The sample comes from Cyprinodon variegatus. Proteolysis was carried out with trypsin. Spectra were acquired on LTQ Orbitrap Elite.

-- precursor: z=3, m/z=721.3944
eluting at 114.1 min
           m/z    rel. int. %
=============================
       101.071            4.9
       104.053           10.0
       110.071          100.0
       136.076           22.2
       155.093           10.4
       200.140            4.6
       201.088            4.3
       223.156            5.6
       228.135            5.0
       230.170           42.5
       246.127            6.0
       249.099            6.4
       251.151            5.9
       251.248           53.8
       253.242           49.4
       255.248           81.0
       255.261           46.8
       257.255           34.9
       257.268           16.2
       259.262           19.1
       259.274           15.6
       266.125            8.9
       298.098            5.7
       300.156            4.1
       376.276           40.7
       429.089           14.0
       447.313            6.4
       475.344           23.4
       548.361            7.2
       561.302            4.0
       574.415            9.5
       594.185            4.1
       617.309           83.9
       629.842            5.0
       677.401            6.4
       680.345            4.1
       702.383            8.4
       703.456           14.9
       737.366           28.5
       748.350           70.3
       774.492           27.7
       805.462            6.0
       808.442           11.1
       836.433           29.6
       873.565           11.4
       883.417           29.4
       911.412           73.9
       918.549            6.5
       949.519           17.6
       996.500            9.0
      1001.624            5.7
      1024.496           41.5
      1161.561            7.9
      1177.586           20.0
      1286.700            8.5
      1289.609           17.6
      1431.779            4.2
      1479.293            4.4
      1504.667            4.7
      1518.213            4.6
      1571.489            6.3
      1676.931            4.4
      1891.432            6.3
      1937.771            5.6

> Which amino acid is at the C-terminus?
Lysine, symbol K.

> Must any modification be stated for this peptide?
Yes, the peptide bears a TMT 6/10/11-plex tag on the N-terminus and a TMT 6/10/11-plex tag on K15.

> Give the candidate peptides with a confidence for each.
[+229.1629]-GTNDMYLHQVAEVVK[+229.1629] (0.99)

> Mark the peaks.
101.071 [imm(Q)], 104.053 [imm(M)], 110.071 [imm(H)], 136.076 [imm(Y)], 200.140 [int(QV-CO)], 201.088 [int(AE)], 223.156 [int(LH-CO)], 228.135 [int(QV)], 230.170 [whole tag], 251.151 [int(LH)], 266.125 [int(HQ)], 300.156 [int(VAE)], 376.276 [y1], 475.344 [y2], 574.415 [y3], 617.309 [b4], 703.456 [y4], 748.350 [b5], 774.492 [y5], 873.565 [y6], 883.417 [a6], 911.412 [b6], 996.500 [a7], 1001.624 [y7], 1024.496 [b7], 1161.561 [b8], 1289.609 [b9]

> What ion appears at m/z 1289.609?
m/z 1289.609 is identified as b9, representing the first 9 residues (GTNDMYLHQ), charge 1+.